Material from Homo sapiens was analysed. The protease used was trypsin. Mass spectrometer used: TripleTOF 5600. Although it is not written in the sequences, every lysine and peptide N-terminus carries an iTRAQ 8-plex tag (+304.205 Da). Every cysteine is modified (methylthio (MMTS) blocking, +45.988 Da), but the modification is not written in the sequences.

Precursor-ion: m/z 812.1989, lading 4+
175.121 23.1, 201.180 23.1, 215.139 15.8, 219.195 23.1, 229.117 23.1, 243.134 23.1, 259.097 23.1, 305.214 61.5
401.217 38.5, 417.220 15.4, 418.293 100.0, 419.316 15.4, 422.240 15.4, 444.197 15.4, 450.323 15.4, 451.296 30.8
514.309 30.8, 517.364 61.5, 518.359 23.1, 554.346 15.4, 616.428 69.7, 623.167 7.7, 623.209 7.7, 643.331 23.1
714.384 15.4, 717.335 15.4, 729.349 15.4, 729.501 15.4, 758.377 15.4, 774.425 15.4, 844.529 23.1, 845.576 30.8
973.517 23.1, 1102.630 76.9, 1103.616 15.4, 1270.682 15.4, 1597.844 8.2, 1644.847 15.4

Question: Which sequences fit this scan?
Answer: LVVLDEELEGISPDELKDELPER, very high

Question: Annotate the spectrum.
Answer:
ion	m/z
y1+	175.121
y3+	401.217
y5+	643.331
y6+	758.377
y10++	774.425
y11+	1644.847
b1+	418.293
b2+	517.364
b3+	616.428
b5+	844.529
b7+	1102.630
internal EL-CO	215.139
internal LD	229.117
internal EL	243.134
intact tag	305.214

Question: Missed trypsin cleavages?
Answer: The count is 1, after K17.

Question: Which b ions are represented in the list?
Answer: b1, b2, b3, b5 and b7.